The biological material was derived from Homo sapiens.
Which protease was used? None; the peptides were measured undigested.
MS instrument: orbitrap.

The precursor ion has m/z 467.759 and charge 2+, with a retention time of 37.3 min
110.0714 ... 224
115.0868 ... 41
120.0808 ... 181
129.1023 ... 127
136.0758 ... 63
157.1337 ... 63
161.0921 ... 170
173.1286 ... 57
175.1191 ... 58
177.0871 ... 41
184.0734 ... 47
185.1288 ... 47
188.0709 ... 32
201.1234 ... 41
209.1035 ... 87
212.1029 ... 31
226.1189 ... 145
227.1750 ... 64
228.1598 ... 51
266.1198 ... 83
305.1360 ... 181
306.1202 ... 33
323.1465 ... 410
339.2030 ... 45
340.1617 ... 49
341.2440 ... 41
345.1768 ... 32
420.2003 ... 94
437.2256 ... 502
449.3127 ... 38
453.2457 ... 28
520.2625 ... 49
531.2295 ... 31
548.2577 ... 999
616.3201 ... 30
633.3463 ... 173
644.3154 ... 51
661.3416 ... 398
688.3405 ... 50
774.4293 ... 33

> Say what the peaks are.
110.0714 imm(H), 157.1337 int LA-28, 161.0921 y2, 185.1288 int LA, 209.1035 b2, 212.1029 int NP, 226.1189 int PQ, 227.1750 int LL, 266.1198 b5-17^2, 305.1360 b3-18, 306.1202 b3-17, 323.1465 b3, 339.2030 int PQL, 340.1617 int NPQ, 420.2003 b4, 453.2457 int NPQL, 520.2625 a5, 531.2295 b5-17, 548.2577 b5, 633.3463 a6, 644.3154 b6-17, 661.3416 b6, 774.4293 b7

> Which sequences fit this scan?
  HANPQLLAA [99%]

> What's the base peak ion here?
Ion: b5. m/z: 548.2577. Corresponds to the first 5 residues (HANPQ), charge 1+.

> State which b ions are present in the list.
b2, b3, b4, b5, b6 and b7.

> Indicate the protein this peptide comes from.
Histone acetyltransferase p300 (EP300, Q09472), residues 2075 to 2083.

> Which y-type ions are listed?
y2.